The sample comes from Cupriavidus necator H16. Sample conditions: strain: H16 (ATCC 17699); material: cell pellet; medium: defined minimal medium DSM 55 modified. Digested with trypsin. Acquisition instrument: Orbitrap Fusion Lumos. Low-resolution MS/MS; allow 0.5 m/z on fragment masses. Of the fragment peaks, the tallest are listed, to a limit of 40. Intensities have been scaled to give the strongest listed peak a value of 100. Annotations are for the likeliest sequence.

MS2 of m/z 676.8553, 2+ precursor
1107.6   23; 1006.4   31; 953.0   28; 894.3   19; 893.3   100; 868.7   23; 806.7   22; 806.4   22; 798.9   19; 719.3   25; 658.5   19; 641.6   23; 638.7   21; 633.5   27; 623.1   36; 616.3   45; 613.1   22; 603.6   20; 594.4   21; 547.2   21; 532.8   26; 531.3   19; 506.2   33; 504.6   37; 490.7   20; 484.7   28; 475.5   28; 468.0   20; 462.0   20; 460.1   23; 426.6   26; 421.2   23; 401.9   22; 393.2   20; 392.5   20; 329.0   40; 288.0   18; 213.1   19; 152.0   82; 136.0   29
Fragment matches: 531.3 is y5; 719.3 is y7 +ST; 806.4 is y8 +S; 1006.4 is y10 +LS; 1107.6 is y11 +T; 633.5 is y13(2+) +SA; 547.2 is b6; 329.0 is b4-18; 616.3 is b7-18; 460.1 is b5 or y4; 893.3 is y9 or b10
Rank 1: SSATLSSSTAVVSR, probability 99%
PTMs: none
Molecular formula: C54H97N17O23
Monoisotopic mass: 1351.6943 Da
Intensity explained: 34%
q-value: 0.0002
Order not fixed by the main ion series: S2-A3, L5-S6, S8-T9, A10-R14